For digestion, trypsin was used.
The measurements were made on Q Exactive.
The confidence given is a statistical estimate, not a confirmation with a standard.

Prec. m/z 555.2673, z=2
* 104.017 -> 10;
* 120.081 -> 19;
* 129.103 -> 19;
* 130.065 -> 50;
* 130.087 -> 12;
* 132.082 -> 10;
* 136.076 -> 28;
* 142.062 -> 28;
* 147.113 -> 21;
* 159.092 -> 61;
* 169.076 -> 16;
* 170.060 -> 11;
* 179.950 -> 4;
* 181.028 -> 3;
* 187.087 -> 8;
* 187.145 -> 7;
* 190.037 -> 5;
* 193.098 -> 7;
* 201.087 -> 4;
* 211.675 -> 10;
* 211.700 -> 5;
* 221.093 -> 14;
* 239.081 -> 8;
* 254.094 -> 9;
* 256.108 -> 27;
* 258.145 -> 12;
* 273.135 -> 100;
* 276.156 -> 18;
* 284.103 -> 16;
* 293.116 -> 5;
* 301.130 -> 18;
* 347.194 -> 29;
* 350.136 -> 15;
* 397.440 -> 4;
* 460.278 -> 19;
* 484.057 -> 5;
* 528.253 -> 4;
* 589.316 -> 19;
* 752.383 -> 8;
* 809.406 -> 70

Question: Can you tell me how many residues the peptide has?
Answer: Residues: 9.

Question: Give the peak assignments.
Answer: 273.14 -> a_2; 809.41 -> y_7; 159.09 -> immonium W; 347.19 -> y_3; 136.08 -> immonium Y; 147.11 -> y_1; 589.32 -> y_5; 460.28 -> y_4; 129.10 -> y_1-H2O; 301.13 -> b_2; 276.16 -> y_2; 284.10 -> b_2-NH3; 350.14 -> int GYE; 221.09 -> int GY; 258.15 -> y_2-H2O; 130.09 -> y_1-NH3; 752.38 -> y_6; 193.10 -> int GY-CO; 293.12 -> int YE; 201.09 -> int AE

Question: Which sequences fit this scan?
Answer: NWGYELAEK - high

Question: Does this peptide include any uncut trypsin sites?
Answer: It has none.

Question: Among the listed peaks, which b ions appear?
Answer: b2.

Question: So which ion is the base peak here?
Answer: m/z 273.135 = a_2; the first 2 residues (NW), charge 1+, minus CO.